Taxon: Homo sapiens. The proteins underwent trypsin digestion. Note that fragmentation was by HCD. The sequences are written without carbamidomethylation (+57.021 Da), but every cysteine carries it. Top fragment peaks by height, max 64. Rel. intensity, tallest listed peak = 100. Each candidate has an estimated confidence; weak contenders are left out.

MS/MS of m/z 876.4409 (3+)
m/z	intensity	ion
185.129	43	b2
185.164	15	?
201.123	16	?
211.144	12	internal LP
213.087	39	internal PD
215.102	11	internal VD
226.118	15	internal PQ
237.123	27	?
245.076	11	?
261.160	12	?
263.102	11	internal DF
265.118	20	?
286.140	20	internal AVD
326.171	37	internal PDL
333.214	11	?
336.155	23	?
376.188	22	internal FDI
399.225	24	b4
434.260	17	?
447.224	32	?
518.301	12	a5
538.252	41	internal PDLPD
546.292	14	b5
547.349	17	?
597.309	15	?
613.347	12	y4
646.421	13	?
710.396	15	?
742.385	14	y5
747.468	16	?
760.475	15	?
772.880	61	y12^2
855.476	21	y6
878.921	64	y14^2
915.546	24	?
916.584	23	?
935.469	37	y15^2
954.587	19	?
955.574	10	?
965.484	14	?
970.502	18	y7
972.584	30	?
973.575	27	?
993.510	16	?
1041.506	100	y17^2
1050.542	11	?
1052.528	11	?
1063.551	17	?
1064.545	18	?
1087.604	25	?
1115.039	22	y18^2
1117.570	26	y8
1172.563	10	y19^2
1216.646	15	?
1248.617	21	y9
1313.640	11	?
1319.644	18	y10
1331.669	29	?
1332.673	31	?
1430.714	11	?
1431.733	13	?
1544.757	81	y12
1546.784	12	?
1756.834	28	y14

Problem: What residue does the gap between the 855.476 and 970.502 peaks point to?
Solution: That is a gap of 115.026, so it matches aspartate (D) (residue mass 115.027).

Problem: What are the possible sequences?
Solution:
1) LAVDFPDLPDPQAMFDIEYFRK [confident]

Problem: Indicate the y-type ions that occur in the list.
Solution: y4, y5, y6, y7, y8, y9, y10, y12, y14, y15, y17, y18 and y19.

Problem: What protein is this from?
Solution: NAD-dependent protein deacetylase sirtuin-1 (SIRT1, Q96EB6), residues 283 to 304.

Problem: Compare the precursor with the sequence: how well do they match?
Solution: The error is +8.8 ppm relative to the theoretical m/z of 876.4332.